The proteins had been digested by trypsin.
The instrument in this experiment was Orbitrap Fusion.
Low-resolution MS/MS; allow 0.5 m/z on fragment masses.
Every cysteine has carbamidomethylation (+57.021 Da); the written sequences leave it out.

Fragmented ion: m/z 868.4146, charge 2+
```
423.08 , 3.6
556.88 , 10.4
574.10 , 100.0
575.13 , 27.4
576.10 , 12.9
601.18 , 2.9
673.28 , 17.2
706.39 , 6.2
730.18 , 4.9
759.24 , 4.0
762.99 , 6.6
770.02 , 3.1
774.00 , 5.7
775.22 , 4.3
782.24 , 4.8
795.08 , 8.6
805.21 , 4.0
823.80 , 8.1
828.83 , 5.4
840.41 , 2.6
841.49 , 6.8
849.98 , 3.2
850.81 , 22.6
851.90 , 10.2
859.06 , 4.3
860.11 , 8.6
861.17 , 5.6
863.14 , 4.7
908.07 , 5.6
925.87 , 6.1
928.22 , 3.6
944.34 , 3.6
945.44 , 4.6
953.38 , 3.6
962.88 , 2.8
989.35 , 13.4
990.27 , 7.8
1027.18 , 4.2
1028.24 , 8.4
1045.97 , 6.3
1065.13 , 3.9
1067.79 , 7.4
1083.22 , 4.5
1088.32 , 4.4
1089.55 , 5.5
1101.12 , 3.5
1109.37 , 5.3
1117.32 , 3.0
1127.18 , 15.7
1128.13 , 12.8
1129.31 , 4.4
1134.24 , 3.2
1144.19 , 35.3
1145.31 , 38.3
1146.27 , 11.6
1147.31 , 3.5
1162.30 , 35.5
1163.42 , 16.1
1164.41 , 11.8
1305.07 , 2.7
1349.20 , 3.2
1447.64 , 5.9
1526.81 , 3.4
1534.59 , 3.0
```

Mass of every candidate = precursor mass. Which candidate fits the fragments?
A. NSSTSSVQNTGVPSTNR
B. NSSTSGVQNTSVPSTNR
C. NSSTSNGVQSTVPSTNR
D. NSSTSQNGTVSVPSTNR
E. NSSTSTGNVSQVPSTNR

C, namely NSSTSNGVQSTVPSTNR. b and y ions that find a matching peak: 7 for A, 6 for B, 11 for C, 6 for D and 6 for E.

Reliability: secure
Fragment ions:
mz,ion
574.10,y5
673.28,y6
989.35,y9
1088.32,y10
1145.31,y11
1534.59,y15
1162.30,b12
730.18,b8-NH3
944.34,b10-H2O
1144.19,b12-H2O
860.11,parent-NH3++
575.13,y5 isotope
990.27,y9 isotope
1146.27,y11 isotope
1163.42,b12 isotope